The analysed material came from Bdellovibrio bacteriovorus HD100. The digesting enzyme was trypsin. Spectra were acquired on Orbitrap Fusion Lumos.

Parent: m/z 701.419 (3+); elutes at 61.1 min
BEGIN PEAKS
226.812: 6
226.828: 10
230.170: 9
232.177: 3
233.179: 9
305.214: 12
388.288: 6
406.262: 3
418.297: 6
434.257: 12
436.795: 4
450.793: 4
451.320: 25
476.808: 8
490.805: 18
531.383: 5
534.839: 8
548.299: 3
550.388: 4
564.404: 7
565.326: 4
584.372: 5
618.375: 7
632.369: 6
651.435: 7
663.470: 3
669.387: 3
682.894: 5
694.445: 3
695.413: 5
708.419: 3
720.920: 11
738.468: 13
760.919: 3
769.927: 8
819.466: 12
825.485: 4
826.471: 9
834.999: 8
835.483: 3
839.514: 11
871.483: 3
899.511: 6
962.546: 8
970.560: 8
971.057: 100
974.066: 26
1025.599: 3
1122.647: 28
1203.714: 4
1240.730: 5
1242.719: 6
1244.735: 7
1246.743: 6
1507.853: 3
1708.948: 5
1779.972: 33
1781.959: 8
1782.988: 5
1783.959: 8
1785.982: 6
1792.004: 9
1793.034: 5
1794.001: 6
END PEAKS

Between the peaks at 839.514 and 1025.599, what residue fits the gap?
The step is 186.085; tryptophan (W) has residue mass 186.079 and matches it.

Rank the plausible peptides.
#1 [+304.2071]-EGGK[+304.2071]PWTSSLK[+304.2071] | 99%

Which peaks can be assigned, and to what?
| m/z | ion |
|---|---|
| 451.320 | y1 |
| 564.404 | y2 |
| 651.435 | y3 |
| 738.468 | y4 |
| 839.514 | y5 |
| 1025.599 | y6 |
| 1122.647 | y7 |
| 834.999 | y10^2 |
| 434.257 | b1 |
| 548.299 | b3 |
| 490.805 | b4^2 |
| 632.369 | b6^2 |
| 682.894 | b7^2 |
| 769.927 | b9^2 |
| 826.471 | b10^2 |
| 760.919 | b9-18^2 |
| 406.262 | a1 |
| 695.413 | parent-18^3 |
| 305.214 | whole tag |

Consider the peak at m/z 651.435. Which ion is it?
The annotation at m/z 651.435 is y3, which stands for the last 3 residues (SLK), charge 1+.